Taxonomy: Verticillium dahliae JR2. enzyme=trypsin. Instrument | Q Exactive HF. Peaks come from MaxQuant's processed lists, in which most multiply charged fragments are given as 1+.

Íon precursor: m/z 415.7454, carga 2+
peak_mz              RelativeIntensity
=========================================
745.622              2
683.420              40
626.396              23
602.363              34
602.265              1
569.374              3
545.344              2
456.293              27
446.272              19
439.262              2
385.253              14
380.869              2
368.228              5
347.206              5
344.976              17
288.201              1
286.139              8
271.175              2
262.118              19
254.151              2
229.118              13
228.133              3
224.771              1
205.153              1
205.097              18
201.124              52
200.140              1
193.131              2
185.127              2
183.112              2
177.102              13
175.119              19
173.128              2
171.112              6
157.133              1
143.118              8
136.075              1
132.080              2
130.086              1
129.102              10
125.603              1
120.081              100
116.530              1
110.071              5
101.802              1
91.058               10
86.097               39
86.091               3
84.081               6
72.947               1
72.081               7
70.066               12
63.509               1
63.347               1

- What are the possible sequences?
  * FGGLAPIR: 0.90

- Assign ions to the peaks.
  70.066,immonium P
86.097,immonium L/I
120.081,immonium F
143.118,GL-CO internal
157.133,LA-CO internal
171.112,GL internal
175.119,y1
177.102,a2
185.127,LA internal
205.097,b2
228.133,GGL internal
262.118,b3
271.175,y2-NH3
288.201,y2
368.228,y3-NH3
385.253,y3
439.262,y4-NH3
456.293,y4
569.374,y5
626.396,y6
683.420,y7